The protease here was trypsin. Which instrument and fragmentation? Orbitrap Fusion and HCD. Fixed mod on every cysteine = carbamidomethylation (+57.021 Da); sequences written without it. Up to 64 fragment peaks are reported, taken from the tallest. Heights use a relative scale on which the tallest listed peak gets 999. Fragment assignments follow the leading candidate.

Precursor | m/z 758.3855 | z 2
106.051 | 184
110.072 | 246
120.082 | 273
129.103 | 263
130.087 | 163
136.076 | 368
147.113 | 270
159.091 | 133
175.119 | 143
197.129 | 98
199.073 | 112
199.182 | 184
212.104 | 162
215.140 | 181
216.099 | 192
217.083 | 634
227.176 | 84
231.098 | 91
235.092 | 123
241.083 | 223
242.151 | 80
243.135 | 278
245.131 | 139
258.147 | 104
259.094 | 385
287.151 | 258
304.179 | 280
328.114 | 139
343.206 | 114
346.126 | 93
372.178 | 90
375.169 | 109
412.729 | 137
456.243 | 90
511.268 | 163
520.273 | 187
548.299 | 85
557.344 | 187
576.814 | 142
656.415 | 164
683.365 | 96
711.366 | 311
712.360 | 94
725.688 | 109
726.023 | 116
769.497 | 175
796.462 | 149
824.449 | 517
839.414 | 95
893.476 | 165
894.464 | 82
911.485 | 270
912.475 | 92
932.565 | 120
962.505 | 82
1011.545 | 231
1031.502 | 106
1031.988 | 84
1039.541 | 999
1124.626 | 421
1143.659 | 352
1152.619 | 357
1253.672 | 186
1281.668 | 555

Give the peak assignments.
106.051 (y1) | 120.082 (F immonium) | 136.076 (Y immonium) | 215.140 (internal LE-28) | 216.099 (internal SQ) | 217.083 (y2-18) | 231.098 (internal EE-28) | 235.092 (y2) | 241.083 (internal EE-18) | 242.151 (internal QL) | 243.135 (internal LE) | 245.131 (internal PF) | 259.094 (internal EE) | 287.151 (b2-17) | 304.179 (b2) | 346.126 (y3-18) | 372.178 (internal LEE) | 412.729 (b6^2) | 456.243 (b7^2) | 511.268 (b8-18^2) | 520.273 (b8^2) | 548.299 (b4) | 576.814 (b9^2) | 683.365 (a5) | 711.366 (b5) | 824.449 (b6) | 893.476 (b7-18) | 894.464 (b7-17) | 911.485 (b7) | 1011.545 (a8) | 1039.541 (b8) | 1124.626 (a9) | 1152.619 (b9) | 1253.672 (a10) | 1281.668 (b10)

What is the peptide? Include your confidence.
FRPFYLSQLEES (confident, 99%)

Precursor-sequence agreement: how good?
The calculated m/z comes out at 758.3775, for an error of +10.5 ppm.